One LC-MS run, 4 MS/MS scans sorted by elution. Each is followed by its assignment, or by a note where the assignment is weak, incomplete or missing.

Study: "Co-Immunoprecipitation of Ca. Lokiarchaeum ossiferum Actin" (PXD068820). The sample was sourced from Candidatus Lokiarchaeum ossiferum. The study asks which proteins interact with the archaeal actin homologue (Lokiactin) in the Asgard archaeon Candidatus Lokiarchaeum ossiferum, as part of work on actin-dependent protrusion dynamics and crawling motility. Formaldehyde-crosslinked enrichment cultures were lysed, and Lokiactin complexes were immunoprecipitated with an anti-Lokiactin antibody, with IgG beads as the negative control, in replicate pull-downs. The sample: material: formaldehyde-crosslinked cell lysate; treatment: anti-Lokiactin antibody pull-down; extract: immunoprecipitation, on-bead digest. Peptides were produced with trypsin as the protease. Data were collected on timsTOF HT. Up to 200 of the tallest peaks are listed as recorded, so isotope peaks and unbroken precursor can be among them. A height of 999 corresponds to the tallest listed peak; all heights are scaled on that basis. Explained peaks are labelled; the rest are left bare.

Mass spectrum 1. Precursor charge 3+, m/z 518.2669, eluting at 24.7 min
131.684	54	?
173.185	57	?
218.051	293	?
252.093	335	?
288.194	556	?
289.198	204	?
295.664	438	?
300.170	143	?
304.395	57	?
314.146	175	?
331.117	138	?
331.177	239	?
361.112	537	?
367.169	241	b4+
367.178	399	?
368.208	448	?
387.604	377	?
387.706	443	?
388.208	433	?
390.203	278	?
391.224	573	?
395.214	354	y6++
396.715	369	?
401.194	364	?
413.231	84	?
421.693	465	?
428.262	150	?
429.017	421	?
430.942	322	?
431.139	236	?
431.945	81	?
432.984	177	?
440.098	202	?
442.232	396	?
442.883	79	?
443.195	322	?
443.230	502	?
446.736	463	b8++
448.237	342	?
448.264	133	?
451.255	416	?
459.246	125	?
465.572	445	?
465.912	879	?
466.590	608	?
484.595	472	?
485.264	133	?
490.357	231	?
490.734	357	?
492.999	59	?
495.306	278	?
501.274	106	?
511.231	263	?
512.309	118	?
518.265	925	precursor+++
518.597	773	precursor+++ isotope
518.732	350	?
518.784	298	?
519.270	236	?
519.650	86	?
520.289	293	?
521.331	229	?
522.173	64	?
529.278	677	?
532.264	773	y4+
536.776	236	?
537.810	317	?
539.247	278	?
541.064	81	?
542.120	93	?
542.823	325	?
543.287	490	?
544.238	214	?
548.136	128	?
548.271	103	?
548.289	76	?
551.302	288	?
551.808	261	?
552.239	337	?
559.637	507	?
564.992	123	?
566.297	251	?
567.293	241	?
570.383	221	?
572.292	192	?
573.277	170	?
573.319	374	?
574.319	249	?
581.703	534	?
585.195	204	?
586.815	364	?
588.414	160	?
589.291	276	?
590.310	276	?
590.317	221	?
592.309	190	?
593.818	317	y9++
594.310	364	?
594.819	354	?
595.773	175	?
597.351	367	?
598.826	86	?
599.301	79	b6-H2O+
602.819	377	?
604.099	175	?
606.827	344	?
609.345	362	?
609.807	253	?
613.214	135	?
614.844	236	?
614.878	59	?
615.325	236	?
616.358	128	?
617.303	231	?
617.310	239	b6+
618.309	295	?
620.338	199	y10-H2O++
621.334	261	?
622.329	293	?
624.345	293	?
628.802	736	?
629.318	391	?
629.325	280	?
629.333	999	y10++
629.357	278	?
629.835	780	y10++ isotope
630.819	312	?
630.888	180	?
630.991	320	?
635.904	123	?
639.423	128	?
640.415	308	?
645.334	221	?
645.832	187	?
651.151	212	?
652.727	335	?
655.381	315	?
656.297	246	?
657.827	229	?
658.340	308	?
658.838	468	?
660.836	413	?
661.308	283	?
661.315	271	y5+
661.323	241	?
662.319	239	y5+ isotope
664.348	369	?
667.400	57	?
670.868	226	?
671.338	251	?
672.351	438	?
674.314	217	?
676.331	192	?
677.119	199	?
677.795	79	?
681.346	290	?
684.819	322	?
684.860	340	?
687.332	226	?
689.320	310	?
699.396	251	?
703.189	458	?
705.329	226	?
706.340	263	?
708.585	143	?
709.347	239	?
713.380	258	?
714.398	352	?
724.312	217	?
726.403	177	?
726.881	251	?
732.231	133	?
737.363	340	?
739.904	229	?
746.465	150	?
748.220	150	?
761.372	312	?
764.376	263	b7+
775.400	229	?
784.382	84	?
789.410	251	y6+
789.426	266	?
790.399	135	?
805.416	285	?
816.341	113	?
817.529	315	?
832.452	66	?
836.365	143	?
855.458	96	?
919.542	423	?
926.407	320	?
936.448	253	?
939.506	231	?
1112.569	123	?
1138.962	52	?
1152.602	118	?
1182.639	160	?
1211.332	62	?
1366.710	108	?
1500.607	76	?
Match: TGHAIHFKEDELR (80%); or another sequence or form (20%)
Neutral mass: 1551.779 Da

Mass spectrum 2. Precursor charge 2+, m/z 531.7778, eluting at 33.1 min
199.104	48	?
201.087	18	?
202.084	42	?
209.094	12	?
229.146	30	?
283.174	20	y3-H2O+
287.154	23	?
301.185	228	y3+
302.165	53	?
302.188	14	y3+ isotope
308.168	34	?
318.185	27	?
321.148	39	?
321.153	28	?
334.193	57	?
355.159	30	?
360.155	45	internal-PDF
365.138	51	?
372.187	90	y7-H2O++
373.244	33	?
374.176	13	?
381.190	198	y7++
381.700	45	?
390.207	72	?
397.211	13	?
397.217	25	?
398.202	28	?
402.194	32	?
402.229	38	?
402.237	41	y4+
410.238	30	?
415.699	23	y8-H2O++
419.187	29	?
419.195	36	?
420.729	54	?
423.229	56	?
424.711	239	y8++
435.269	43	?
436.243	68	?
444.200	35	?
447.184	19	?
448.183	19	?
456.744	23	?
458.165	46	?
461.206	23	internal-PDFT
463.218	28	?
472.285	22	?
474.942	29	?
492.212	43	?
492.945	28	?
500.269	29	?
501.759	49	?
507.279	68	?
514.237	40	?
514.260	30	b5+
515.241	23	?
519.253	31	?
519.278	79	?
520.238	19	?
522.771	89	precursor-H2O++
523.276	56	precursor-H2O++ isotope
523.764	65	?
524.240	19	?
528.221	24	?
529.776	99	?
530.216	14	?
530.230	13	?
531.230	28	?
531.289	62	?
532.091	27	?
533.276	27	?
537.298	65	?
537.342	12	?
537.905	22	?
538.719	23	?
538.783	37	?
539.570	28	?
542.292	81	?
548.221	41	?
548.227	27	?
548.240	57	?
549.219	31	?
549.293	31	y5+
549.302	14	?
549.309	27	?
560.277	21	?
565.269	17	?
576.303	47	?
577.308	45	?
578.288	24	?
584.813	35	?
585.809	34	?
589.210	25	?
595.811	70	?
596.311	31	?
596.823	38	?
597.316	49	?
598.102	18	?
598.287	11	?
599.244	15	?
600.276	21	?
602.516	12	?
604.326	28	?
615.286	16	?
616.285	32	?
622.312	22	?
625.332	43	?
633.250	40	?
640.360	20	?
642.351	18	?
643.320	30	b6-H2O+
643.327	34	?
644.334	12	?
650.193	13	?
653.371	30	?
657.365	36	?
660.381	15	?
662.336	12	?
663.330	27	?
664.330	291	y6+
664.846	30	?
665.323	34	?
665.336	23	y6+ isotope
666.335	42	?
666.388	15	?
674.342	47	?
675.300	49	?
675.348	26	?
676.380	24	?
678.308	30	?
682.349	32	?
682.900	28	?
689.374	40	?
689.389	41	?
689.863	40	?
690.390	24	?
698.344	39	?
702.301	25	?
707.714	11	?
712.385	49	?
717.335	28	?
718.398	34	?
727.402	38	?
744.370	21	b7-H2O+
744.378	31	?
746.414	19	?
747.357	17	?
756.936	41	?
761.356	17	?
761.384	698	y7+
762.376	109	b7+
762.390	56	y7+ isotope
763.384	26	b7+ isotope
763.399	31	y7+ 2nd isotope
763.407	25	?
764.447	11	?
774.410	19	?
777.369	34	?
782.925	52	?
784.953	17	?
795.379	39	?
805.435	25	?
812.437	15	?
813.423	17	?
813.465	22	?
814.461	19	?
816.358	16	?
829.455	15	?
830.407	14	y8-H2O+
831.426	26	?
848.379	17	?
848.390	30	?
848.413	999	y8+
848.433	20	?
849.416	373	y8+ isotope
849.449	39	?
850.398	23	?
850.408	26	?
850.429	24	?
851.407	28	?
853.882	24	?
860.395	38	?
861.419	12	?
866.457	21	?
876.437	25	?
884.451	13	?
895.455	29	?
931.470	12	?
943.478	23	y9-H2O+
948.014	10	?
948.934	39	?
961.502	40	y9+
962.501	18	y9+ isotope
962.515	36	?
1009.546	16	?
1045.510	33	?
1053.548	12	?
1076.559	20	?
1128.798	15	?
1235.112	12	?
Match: TLSPDFTPGK (99%)
From protein: Fatty acid oxidation complex subunit alpha (NEF87_005038, A0ABY6HZE6) | Residues: 259-268 | Neutral mass: 1061.541 Da

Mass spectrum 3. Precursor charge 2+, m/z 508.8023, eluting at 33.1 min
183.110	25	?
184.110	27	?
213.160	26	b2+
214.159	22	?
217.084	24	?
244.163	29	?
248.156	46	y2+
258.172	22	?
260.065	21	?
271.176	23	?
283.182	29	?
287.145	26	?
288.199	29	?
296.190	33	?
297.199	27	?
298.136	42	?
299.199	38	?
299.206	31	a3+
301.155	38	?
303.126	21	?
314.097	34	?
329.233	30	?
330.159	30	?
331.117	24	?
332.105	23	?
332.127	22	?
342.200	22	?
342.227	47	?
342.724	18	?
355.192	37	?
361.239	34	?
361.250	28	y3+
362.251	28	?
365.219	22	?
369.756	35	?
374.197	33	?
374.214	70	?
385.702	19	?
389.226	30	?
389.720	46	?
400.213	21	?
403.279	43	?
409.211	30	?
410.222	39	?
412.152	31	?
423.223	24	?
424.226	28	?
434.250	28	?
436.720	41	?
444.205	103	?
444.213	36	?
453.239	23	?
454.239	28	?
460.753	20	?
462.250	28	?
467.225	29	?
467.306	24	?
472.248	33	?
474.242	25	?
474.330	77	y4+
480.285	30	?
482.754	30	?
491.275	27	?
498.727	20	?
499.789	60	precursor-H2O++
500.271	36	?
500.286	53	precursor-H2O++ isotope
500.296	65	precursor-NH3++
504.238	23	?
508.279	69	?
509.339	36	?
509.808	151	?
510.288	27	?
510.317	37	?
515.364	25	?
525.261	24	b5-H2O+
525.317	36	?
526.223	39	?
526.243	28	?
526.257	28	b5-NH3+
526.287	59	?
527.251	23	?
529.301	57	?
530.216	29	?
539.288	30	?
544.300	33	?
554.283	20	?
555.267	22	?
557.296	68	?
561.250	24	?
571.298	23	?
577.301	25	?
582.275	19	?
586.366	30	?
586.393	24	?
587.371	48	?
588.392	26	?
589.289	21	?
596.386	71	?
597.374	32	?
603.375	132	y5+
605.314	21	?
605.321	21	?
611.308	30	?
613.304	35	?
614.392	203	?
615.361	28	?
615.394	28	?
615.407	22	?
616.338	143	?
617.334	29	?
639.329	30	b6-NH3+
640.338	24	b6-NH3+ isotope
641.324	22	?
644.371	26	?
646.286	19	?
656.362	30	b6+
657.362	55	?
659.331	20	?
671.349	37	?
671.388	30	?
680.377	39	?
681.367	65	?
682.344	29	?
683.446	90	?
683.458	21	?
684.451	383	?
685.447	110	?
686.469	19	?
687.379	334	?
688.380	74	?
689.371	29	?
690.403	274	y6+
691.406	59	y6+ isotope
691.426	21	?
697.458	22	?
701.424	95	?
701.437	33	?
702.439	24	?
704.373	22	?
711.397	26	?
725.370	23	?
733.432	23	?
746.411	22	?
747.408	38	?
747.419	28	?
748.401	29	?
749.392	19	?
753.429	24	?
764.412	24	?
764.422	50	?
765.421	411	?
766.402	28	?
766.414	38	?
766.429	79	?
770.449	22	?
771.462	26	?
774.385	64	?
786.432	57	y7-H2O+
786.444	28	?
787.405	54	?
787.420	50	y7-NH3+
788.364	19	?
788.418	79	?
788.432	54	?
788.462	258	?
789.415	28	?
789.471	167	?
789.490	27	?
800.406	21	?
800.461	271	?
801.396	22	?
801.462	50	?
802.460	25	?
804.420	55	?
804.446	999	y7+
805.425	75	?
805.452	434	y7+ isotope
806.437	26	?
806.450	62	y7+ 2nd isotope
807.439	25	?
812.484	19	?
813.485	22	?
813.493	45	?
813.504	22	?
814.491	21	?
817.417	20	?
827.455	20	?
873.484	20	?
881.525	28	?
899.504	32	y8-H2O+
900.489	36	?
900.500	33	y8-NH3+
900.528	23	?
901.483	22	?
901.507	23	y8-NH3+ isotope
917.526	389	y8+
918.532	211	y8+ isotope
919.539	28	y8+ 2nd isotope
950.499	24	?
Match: VLNSEILTK (99%)
From protein: Uncharacterized protein (NEF87_004807, A0ABY6I074) | Residues: 146-154 | Neutral mass: 1015.590 Da

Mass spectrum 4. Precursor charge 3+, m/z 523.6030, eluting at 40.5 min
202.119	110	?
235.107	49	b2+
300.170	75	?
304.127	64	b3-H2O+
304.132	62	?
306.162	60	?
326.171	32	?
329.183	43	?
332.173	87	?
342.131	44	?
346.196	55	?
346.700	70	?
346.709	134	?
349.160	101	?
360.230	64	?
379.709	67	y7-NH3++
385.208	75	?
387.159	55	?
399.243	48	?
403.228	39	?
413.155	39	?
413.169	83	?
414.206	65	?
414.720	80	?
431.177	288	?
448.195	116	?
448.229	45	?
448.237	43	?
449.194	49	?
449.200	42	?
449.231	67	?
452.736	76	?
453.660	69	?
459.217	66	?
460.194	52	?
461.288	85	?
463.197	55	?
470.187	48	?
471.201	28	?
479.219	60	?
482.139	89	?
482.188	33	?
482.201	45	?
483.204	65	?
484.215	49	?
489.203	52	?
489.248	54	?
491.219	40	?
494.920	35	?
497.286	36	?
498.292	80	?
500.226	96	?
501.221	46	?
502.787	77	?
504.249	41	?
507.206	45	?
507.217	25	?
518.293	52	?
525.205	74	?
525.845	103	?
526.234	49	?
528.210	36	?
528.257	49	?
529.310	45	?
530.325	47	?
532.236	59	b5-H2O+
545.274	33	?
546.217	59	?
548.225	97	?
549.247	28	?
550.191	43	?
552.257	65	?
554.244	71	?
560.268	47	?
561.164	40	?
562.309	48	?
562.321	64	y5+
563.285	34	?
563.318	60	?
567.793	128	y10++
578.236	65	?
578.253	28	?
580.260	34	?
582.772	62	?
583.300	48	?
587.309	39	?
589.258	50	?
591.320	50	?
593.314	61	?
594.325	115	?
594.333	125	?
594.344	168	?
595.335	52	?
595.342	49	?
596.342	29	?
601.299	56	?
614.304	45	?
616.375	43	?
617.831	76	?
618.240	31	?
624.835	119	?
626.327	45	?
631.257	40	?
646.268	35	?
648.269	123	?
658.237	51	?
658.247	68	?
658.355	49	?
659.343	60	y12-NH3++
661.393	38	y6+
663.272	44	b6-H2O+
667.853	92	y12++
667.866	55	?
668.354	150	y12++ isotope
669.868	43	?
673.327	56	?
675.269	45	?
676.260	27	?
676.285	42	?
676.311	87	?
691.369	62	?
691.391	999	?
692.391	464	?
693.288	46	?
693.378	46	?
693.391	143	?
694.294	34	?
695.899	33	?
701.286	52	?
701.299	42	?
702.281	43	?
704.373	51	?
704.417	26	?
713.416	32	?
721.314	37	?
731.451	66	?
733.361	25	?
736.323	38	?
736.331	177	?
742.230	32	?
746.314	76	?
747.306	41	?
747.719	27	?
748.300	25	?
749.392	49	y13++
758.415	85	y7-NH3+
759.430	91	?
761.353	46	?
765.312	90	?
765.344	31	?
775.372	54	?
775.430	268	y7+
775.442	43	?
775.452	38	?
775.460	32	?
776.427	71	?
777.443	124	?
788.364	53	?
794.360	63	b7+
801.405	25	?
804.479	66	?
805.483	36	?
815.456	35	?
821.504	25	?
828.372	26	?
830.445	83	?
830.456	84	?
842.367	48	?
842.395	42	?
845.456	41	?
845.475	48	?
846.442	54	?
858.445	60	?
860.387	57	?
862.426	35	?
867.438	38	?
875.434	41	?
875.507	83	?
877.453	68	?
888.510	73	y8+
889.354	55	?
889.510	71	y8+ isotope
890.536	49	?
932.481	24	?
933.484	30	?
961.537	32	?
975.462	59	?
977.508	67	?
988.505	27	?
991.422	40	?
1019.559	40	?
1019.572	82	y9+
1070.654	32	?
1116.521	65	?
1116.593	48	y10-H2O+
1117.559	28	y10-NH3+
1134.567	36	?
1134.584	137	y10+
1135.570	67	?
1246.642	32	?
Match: AYSIDMINVTDAKK (90%)
From protein: Small ribosomal subunit protein eS8 (rps8e, A0ABY6HYK7) | Residues: 56-69 | Neutral mass: 1567.787 Da